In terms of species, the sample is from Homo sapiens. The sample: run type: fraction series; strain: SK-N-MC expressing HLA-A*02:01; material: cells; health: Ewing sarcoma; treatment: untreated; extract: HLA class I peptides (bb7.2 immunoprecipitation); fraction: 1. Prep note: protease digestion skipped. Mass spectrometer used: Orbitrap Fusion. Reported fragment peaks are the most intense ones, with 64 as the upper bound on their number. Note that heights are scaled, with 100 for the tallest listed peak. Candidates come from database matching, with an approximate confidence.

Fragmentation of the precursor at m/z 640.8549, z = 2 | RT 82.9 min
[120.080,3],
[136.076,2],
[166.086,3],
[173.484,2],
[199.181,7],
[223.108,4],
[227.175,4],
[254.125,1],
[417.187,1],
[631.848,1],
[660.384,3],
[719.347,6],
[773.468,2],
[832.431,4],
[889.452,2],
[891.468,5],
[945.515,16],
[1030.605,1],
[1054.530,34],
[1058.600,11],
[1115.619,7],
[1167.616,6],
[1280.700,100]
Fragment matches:
y1	166.09
y2	223.11
y8	891.47
y9	1054.53
y10	1167.62
b2	227.18
b5	660.38
b6	773.47
b8	945.52
b9	1058.60
b10	1115.62
a2	199.18
a9	1030.61
precursor-18^2	631.85
precursor	1280.70
F immonium	120.08
Y immonium	136.08
Matches:
1. ILYNRIGDIGF: 99%
Precursor mass error: +2.2 ppm
Share of listed intensity explained: 93%
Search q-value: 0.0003
Observed mass: 1279.695 Da
Order not shown by the fragments: N4-R5, G7-D8